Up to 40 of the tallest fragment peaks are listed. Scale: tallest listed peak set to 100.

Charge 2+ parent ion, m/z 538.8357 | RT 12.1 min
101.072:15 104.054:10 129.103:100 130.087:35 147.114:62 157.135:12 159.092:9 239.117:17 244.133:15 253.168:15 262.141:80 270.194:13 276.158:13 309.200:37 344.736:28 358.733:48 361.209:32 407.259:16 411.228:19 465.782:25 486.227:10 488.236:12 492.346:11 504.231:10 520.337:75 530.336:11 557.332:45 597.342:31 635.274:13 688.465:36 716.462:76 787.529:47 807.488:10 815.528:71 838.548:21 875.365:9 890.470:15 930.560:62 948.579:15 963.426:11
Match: IRHLPVVDK (confidence 0.99)
Molecular formula: C49H85N15O12; Monoisotopic mass: 1075.6502 Da; Intensity explained: 77%; Bonds covered: 7 of 8; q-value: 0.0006; Protein match: Acetoin utilization protein AcuB (SAMN02745219_02864, A0A1M6KF41); Observed mass: 1075.657 Da; Order taken from the database: I1-R2
Fragment assignments: y1 147.11; y2 262.14; y3 361.21; y5 557.33; b2 270.19; b3 407.26; b4 520.34; b5^2 309.20; b6 716.46; b6^2 358.73; b7 815.53; b8 930.56; b8^2 465.78; y1-H2O 129.10; y1-NH3 130.09; y2-H2O 244.13; b2-NH3 253.17; a4 492.35; a6 688.47; a7 787.53; internal PVVD 411.23

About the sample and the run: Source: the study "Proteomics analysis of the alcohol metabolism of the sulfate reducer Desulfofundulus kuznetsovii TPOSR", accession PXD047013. Sample source (organism): Desulfofundulus sp. TPOSR. Conditions of this sample: strain: TPOSR (DSM 110707); genome: GCF_011393055.1; material: cells; treatment: methanol (20 mM) as electron donor; time: mid-exponential phase. The enzyme used for digestion was trypsin. Instrument used: Orbitrap Exploris 480. Fragmentation used: HCD.